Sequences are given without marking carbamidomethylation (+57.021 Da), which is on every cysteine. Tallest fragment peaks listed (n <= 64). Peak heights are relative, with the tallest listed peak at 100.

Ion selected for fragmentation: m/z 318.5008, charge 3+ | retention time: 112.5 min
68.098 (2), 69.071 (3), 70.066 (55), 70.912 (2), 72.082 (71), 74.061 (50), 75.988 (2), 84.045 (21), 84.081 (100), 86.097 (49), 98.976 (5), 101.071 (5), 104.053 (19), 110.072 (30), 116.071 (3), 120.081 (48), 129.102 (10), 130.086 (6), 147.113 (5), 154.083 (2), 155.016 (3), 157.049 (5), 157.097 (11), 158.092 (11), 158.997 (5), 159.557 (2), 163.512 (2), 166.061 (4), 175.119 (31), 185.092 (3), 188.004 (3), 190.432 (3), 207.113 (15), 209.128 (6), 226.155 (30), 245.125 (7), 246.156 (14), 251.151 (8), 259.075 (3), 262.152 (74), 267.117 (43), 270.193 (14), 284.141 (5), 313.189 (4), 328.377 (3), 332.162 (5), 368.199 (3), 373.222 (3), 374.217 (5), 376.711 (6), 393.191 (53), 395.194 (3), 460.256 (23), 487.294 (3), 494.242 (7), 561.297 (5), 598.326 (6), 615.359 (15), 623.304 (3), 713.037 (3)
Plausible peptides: {"KPSFTMSR": "99%"}
Elemental formula: C41H68N12O12S; Calculated monoisotopic mass: 952.4800 Da; Matched intensity: 58%; Cleavages seen: 6 of 7; Neutral mass: 952.481 Da; Order not fixed by the main ion series: K1-P2
Fragment matches:
mz,ion
70.07,P immonium
74.06,T immonium
84.08,K-NH3 immonium
104.05,M immonium
120.08,F immonium
157.10,b3++
158.09,y1-NH3
175.12,y1
185.09,int. PS
209.13,b2-NH3
226.16,b2
245.13,y2-NH3
262.15,y2
313.19,b3
332.16,int. PSF
393.19,y3
460.26,b4
494.24,y4
561.30,b5
623.30,y5-H2O

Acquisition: Proteolysis: trypsin.